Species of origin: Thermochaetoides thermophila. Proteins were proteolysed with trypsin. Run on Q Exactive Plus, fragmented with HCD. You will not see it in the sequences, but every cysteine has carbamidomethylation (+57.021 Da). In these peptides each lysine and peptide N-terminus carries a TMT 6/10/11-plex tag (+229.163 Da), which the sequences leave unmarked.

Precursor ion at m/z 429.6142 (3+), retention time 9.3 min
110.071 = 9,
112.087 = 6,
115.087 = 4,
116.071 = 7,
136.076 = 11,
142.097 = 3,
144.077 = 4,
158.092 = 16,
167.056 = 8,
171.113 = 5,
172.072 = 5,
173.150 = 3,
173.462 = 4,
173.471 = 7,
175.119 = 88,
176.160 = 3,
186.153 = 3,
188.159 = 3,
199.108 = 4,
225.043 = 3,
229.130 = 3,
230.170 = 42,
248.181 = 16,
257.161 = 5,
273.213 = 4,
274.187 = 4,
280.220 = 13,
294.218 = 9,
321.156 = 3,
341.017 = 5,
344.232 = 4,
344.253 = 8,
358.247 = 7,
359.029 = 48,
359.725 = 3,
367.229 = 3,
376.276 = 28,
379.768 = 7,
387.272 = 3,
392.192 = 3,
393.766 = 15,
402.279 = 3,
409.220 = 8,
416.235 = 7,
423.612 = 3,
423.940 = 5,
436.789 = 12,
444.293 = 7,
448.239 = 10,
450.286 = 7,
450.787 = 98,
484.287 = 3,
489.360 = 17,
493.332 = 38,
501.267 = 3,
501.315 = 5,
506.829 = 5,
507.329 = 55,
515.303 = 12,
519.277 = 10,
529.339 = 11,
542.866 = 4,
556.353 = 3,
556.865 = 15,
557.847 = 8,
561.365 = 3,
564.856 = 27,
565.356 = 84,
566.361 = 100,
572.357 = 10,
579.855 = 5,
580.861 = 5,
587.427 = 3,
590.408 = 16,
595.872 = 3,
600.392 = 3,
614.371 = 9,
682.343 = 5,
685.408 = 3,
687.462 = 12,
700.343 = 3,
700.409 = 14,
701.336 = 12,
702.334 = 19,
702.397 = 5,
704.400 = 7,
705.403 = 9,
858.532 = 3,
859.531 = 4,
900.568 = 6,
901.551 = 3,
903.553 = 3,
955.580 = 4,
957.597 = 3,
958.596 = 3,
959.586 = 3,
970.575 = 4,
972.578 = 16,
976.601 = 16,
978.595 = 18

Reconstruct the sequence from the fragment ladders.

Neutral precursor mass: 1285.821 Da, from m/z 429.6142 at charge 3+.

From a start of water plus a proton (19.018), the y ions read from the C-terminal end:
y1 175.119: +156.101 = R
y2 274.187: +99.068 = V
y3 387.272: +113.085 = L/I
y4 501.315: +114.043 = N
y5 572.357: +71.042 = A
y6 700.409: +128.052 = Q
Delta (MH+ - last y): 586.42 = K(+229.16) with the terminal +229.16

b series read N-terminus first; origin at a proton (1.007):
b1 587.427: +586.420 = K(+229.16) with the terminal +229.16
b? 900.568: +313.141 = an open gap
MH+ minus water minus the last b ion: 368.25 = an open gap

The match is the peptide KQANLVR. Its calculated mass is 1285.824 Da. The steps do not tell L from I, so the letters chosen there are not shown by the ladders.

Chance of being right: 0.99
Fragment annotation: 112.09 = immonium R-NH3, 158.09 = y1-NH3, 175.12 = y1, 230.17 = tag ion, 257.16 = y2-NH3, 274.19 = y2, 294.22 = b1++, 358.25 = b2++, 387.27 = y3, 393.77 = b3++, 423.61 = precursor-H2O+++, 423.94 = precursor-NH3+++, 450.79 = b4++, 484.29 = y4-NH3, 501.32 = y4, 507.33 = b5++, 556.87 = b6++, 572.36 = y5, 587.43 = b1, 700.41 = y6, 900.57 = b4